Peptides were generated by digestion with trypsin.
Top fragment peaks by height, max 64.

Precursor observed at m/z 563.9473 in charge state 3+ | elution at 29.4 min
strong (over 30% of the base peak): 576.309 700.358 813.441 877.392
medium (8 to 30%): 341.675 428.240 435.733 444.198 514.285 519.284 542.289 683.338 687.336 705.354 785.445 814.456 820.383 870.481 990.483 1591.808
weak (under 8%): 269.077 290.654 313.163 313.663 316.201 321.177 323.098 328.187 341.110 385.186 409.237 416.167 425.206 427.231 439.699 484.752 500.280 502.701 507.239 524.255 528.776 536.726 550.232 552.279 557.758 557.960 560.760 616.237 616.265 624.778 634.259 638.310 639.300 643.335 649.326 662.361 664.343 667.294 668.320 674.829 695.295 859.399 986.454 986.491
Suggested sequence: KEGLNTGLGDEGGFAPK
Conf.: near certain, 99%
Modified residues: none | Calculated monoisotopic mass: 1688.8370 Da | Precursor error: -10.0 ppm | Explained intensity: 62% | Bonds covered: 9 of 16 | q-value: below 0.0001 | Observed mass: 1688.820 Da | Order not shown by the fragments: K1-L4, G13-K17
Fragment matches: 700.358: b7, 877.392: y9, 576.309: y6, 813.441: b8, 820.383: y8, 519.284: y5, 687.336: y7-H2O, 705.354: y7, 542.289: b5, 341.675: b7-H2O^2, 428.240: b4, 435.733: b9^2, 683.338: b7-NH3, 990.483: y10, 785.445: a8, 643.335: b6, 859.399: y9-H2O, 313.663: b6-NH3^2, 524.255: y11^2, 313.163: b6-H2O^2